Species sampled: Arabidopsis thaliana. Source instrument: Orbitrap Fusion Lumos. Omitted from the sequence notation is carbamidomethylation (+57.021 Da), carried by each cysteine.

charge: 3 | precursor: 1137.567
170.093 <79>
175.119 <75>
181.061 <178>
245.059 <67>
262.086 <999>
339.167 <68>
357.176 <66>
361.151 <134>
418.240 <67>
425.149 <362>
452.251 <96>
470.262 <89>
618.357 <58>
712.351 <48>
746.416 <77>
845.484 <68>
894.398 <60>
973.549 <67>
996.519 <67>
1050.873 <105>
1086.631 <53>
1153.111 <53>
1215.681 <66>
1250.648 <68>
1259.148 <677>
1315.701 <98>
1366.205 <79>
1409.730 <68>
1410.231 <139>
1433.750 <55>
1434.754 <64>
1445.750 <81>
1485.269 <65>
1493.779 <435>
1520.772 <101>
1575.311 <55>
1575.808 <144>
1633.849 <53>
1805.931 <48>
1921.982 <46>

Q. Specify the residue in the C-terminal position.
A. It is arginine (R).

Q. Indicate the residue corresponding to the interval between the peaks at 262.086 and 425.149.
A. The spacing of 163.063 matches tyrosine (Y), whose residue mass is 163.063.

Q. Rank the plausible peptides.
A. NM[Oxidation]YPASTIPDLSAIDTALSSMELQVQSIKDR (prob. 0.99)

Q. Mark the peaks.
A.
175.119,y1
245.059,b2-NH3
262.086,b2
357.176,int(PAST)
361.151,b3-CH4SO
418.240,y3
425.149,b3
470.262,int(ELQV)
618.357,y5
746.416,y6
845.484,y7
894.398,b8
973.549,y8
1086.631,y9
1153.111,y21^2
1215.681,y10
1250.648,y23-NH3^2
1259.148,y23^2
1315.701,y24^2
1366.205,y25^2
1409.730,y26^2
1410.231,y26^2+i
1433.750,y12
1434.754,y12+i
1485.269,y28-NH3^2
1493.779,y28^2
1520.772,y13
1575.311,y29^2
1575.808,y29^2+i
1633.849,y14
1805.931,y16

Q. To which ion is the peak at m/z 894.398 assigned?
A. The ion observed at m/z 894.398 is b8. It represents the first 8 residues (NMYPASTI), charge 1+.

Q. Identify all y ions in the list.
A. y1, y3, y5, y6, y7, y8, y9, y10, y12, y13, y14, y16, y21, y23, y24, y25, y26, y28 and y29.

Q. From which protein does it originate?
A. SKA complex subunit 1 homolog (At3g60660, Q9LZZ7), residues 32 to 62.